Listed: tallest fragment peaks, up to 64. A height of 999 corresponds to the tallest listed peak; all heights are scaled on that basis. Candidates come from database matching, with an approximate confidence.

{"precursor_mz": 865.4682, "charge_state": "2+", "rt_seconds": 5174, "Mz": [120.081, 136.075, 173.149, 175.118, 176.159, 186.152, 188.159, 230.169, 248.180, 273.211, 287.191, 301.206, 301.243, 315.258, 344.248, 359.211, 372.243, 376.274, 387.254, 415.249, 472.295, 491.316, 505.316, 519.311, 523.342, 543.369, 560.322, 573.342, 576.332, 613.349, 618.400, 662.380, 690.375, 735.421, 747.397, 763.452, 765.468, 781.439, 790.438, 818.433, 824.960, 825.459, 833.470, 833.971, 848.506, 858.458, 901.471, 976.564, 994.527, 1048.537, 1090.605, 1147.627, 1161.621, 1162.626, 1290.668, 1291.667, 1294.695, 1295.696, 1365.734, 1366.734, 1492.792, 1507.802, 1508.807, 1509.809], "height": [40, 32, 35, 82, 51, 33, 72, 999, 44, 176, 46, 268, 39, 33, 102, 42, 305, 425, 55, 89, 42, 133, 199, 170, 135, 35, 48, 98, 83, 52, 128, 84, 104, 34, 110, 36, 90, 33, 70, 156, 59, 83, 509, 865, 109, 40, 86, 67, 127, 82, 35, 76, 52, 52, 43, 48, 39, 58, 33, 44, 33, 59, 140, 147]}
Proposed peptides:
  [TMT6plex]-AAFGNGAM[Oxidation]FIEK[TMT6plex] (confidence 99%)
Modifications: a TMT 6/10/11-plex tag on the N-terminus, oxidation on M8 and a TMT 6/10/11-plex tag on K12; Precursor error: -3.3 ppm; Matched intensity: 76%; Backbone bonds with an ion: 11 of 11; Species: Drosophila melanogaster
Labelled peaks: 120.08 [immonium F]; 230.17 [intact tag]; 273.21 [a1+]; 301.21 [b1+]; 344.25 [a2+]; 372.24 [b2+]; 376.27 [y1+]; 491.32 [a3+]; 505.32 [y2+]; 519.31 [b3+]; 576.33 [b4+]; 618.40 [y3+]; 662.38 [a5+]; 690.38 [b5+]; 747.40 [b6+]; 765.47 [y4+]; 790.44 [a7+]; 818.43 [b7+]; 833.47 [precursor-CH4SO++]; 833.97 [precursor-CH4SO++ iso1]; 848.51 [y5-CH4SO+]; 901.47 [b8-CH4SO+]; 976.56 [y7-CH4SO+]; 1048.54 [b9-CH4SO+]; 1090.61 [y8-CH4SO+]; 1147.63 [y9-CH4SO+]; 1161.62 [b10-CH4SO+]; 1162.63 [b10-CH4SO+ iso1]; 1290.67 [b11-CH4SO+]; 1291.67 [b11-CH4SO+ iso1]; 1294.70 [y10-CH4SO+]; 1295.70 [y10-CH4SO+ iso1]; 1365.73 [y11-CH4SO+]; 1366.73 [y11-CH4SO+ iso1]

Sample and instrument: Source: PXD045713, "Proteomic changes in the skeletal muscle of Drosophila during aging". Organism: Drosophila melanogaster. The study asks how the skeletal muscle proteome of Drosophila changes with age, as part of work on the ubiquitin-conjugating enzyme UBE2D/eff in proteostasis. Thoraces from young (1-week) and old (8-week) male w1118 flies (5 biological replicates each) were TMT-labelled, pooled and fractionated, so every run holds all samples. Conditions of this sample: run type: fraction series; strain: w1118; material: thorax (skeletal muscle), male; mixed conditions: age 1 week and 8 weeks; fraction: 4. Peptides were generated by digestion with trypsin. Measured on Orbitrap Fusion (HCD).